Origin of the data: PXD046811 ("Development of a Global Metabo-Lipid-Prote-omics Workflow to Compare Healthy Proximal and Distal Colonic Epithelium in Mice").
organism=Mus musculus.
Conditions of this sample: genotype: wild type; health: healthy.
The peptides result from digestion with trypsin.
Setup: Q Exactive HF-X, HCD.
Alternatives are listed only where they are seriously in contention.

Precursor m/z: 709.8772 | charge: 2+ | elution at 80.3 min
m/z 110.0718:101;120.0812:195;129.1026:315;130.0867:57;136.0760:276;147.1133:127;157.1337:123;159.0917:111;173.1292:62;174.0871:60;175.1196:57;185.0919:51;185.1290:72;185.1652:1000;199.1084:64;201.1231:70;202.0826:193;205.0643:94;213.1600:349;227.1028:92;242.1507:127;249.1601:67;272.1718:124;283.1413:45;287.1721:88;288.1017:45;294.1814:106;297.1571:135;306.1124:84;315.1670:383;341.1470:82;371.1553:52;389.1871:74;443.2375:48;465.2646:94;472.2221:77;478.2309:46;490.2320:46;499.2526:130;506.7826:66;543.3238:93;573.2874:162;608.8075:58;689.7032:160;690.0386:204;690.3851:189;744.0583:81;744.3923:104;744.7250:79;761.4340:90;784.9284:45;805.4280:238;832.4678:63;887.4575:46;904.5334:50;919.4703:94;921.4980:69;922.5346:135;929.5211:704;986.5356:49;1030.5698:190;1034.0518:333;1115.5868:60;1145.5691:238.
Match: ALGM[+15.9949]TPAAFSALPR [secure]
Modifications: oxidation on M4; Precursor error: +0.8 ppm; Share of listed intensity explained: 27%; Cleavages seen: 9 of 13; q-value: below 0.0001; Source protein: Villin-1 (Vil1, Q62468); Residues: 801-814
Labelled peaks: 929.52 y9+ | 120.08 imm(F) | 1030.57 y10+ | 242.15 b3+ | 272.17 y2+ | 157.13 a2+ | 465.26 y9++ | 543.32 y5+ | 761.43 y7+ | 306.11 internal-GM[+15.9949]T | 472.22 b5-H2O+ | 389.19 b4+ | 185.13 b2+ | 506.78 y10-H2O++ | 832.47 y8+ | 608.81 y12-H2O++ | 175.12 y1+ | 490.23 b5+ | 288.10 internal-GM[+15.9949]T-H2O